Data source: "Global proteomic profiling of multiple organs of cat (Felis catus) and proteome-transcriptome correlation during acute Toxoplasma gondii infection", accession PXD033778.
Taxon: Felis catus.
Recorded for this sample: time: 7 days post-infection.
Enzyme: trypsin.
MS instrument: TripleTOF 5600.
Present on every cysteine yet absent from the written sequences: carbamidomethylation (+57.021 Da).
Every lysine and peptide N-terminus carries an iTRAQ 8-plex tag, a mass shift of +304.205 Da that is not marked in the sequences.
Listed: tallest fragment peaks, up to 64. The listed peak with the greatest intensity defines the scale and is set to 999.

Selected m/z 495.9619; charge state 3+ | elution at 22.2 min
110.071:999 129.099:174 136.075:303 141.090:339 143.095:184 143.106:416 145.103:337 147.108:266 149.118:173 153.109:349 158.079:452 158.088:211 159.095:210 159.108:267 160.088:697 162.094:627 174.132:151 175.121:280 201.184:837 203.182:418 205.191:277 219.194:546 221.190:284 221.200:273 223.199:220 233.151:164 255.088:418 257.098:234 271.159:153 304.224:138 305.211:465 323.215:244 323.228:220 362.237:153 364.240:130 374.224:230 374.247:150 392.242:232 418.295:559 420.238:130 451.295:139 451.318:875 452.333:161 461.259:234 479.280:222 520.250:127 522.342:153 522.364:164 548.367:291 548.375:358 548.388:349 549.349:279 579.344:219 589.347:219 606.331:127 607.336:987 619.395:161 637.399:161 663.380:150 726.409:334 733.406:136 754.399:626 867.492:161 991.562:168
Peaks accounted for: 451.318 [y1] | 548.375 [y2] | 392.242 [b1] | 479.280 [b2] | 607.336 [b3] | 754.399 [b4] | 867.492 [b5] | 461.259 [b2-H2O] | 579.344 [a3] | 726.409 [a4] | 305.211 [whole tag]
Assignment: SSQFLAPK
Certainty: very high, 99%
Modified residues: only the fixed ones
Chemical formula: C54[13C]14H112N16[15N]2O18
Calculated monoisotopic mass: 1484.8812 Da
Explained intensity: 24%
Cleavages seen: 7 of 7
Source protein: START domain-containing protein (STARD10, A0ABI7ZHJ0)
Location: 246-253
Species: Felis catus
Precursor neutral mass: 1484.864 Da
Residues whose order the peaks leave open: none